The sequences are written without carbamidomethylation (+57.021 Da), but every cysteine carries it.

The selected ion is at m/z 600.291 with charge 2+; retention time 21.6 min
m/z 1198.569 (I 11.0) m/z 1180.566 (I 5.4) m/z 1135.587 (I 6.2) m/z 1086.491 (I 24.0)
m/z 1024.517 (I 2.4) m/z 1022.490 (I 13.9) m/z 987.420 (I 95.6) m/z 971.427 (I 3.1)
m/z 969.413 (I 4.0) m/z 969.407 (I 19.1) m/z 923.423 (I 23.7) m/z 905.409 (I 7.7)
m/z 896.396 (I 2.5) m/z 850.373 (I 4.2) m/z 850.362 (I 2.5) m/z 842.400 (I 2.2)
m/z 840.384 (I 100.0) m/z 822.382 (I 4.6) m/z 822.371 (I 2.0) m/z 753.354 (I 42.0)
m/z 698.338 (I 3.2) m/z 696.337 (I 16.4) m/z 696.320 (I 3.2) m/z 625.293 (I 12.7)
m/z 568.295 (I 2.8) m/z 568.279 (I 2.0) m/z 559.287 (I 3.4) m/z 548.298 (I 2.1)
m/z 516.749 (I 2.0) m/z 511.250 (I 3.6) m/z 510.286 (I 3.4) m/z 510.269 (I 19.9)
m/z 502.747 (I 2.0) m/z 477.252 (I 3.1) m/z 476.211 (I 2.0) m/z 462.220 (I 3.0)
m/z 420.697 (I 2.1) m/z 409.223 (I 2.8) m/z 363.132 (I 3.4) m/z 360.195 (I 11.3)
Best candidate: IVM(ox)SGADTYAR
Posterior probability: 99%
Chemical formula: C50H82N14O18S
Matched intensity: 81%
Cleavages seen: 8 of 10
From protein: T9SS C-terminal target domain-containing protein (D1632_17685, A0A3M7L5X6)
Precursor neutral mass: 1198.567 Da
Interpreted peaks:
mz,ion
360.195,b3
363.132,int. M(ox)SGA
409.223,y3
420.697,y8(2+)
510.269,y4
568.295,prec-CH4SO(2+)
625.293,y5
696.337,y6
753.354,y7
822.371,y8-H2O
840.384,y8
923.423,y9-CH4SO
969.407,y9-H2O
987.420,y9
1022.490,y10-CH4SO
1086.491,y10

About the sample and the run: The sample was taken from Chryseobacterium nematophagum. Proteins were subjected to digestion with trypsin. What were the spectra measured on? timsTOF HT.